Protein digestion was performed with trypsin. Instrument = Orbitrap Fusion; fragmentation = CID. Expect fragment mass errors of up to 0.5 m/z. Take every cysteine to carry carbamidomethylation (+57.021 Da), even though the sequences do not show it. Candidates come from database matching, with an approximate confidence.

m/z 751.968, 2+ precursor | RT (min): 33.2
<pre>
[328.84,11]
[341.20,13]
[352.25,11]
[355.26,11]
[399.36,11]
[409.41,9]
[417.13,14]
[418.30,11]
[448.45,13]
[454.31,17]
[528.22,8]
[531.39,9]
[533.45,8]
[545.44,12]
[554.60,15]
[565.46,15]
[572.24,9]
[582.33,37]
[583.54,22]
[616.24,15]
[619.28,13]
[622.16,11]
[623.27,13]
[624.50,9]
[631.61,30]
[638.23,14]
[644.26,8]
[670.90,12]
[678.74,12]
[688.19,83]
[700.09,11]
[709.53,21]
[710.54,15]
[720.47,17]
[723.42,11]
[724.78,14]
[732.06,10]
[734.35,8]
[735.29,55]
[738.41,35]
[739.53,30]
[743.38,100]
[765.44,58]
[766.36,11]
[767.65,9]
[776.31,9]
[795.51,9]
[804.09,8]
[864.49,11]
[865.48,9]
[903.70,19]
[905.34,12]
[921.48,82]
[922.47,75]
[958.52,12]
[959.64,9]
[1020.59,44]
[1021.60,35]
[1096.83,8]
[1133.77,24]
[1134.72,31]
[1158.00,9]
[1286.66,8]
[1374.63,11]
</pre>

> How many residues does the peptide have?
A total of 14 residues.

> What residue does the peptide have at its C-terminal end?
The residue is lysine (K).

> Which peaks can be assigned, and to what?
743.38 p-H2O²⁺; 688.19 y13²⁺; 921.48 y9; 765.44 y7; 1020.59 y10; 582.33 b5; 1021.60 y10 13C; 738.41 b7; 631.61 y12²⁺; 1133.77 y11; 720.47 b7-H2O; 417.13 y4; 545.44 y5; 958.52 b9; 766.36 y7 13C; 864.49 y8; 1374.63 y13; 352.25 b3-H2O; 795.51 b8; 959.64 b9 13C

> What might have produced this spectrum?
KLQLVGVGYKAQAK
Posterior probability: 0.99

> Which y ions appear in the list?
y4, y5, y7, y8, y9, y10, y11, y12 and y13.

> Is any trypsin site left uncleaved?
2, C-terminal to K1 and K10.

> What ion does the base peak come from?
m/z 743.38 is p-H2O²⁺: the whole peptide after loss of water.

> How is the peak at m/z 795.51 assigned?
m/z: 795.51 | Ion: b8 | Description: the first 8 residues (KLQLVGVG), charge 1+